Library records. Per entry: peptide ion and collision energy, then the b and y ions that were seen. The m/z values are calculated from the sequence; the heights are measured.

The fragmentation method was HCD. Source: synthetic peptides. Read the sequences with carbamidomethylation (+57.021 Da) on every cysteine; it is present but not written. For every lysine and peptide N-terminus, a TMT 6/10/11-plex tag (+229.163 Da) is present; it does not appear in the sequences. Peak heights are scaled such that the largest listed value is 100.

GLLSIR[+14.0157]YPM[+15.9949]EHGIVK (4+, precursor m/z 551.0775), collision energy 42
475.344, 100 "y2"
376.276, 70 "y1"
645.450, 64 "y4"
600.392, 32 "b4"
523.832, 22 "b7^2"
588.428, 22 "y3"
442.300, 20 "b6^2"
710.397, 19 "b10^2"
400.276, 15 "b2"
513.360, 13 "b3"
391.758, 12 "y5^2"
645.876, 11 "b9^2"
287.192, 6 "b1"
519.620, 6 "b11^3"
713.476, 6 "b5"
538.627, 5 "b12^3"
572.358, 5 "b8^2"
782.509, 3 "y5"
456.279, 2 "y6^2"
578.323, 2 "y8^2"
807.437, 2 "b12^2"

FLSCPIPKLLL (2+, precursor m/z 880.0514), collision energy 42
377.239, 100 "b1"
812.581, 64 "y5"
737.385, 52 "b4"
490.323, 48 "b2"
577.355, 37 "b3"
947.522, 17 "b6"
701.420, 16 "b8^2"
834.438, 8 "b5"
715.528, 6 "y4"
757.962, 5 "b9^2"
1022.718, 5 "y7"
463.336, 2 "y6^2"
925.665, 2 "y6"
1182.748, 1 "y8"
1269.780, 1 "y9"

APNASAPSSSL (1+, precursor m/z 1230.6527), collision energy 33
741.409, 100 "b6"
670.372, 84 "b5"
301.207, 69 "b1"
490.251, 55 "y5"
583.340, 39 "b4"
930.453, 26 "y10"
512.303, 21 "b3"
561.288, 11 "y6"
1012.526, 8 "b9"
925.494, 7 "b8"
1099.558, 6 "b10"
398.260, 5 "b2"
838.462, 3 "b7"
306.166, 2 "y3"
393.198, 2 "y4"

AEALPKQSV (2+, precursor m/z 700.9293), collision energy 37
787.488, 100 "y5"
614.371, 77 "b4"
501.287, 57 "b3"
430.250, 42 "b2"
598.874, 27 "b7^2"
301.207, 24 "b1"
534.845, 24 "b6^2"
642.390, 23 "b8^2"
900.572, 14 "y6"
971.609, 13 "y7"
1100.651, 12 "y8"
690.435, 5 "y4"
394.247, 2 "y5^2"

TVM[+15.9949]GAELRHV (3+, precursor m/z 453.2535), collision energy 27
430.286, 100 "b2"
653.373, 70 "y5"
634.343, 59 "b4"
524.330, 45 "y4"
620.837, 42 "b9^2"
781.432, 31 "y7"
552.308, 29 "b8^2"
262.669, 19 "y4^2"
411.246, 19 "y3"
391.219, 16 "y7^2"
362.709, 13 "y6^2"
118.086, 12 "y1"
577.322, 12 "b3"
327.190, 11 "y5^2"
464.737, 10 "y8^2"
255.145, 9 "y2"
331.218, 9 "b1"
705.380, 9 "b5"
724.410, 9 "y6"
834.423, 7 "b6"
206.127, 1 "y3^2"

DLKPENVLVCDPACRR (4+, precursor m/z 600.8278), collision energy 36
330.174, 100 "y5^2"
871.482, 23 "b11^2"
627.877, 19 "b7^2"
578.342, 18 "b6^2"
684.419, 16 "b8^2"
408.273, 8 "b3^2"
733.953, 7 "b9^2"
175.119, 6 "y1"
521.321, 5 "b5^2"
345.197, 4 "b1"
659.341, 3 "y5"
458.281, 2 "b2"
686.038, 2 "y15^3"
793.382, 2 "y13^2"
813.968, 2 "b10^2"
742.731, 1 "b15^3"

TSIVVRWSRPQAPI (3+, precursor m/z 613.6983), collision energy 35
229.155, 100 "y2"
443.290, 28 "b6^2"
630.402, 28 "b4"
531.334, 25 "b3"
954.516, 17 "y8"
300.192, 12 "y3"
525.303, 12 "y5"
805.970, 11 "b12^2"
418.250, 8 "b2"
657.896, 8 "b9^2"
754.938, 8 "y13^2"
768.436, 8 "y7"
1071.651, 8 "b7"
706.422, 6 "b10^2"
729.471, 5 "b5"
770.451, 5 "b11^2"
132.102, 3 "y1"
331.218, 3 "b1"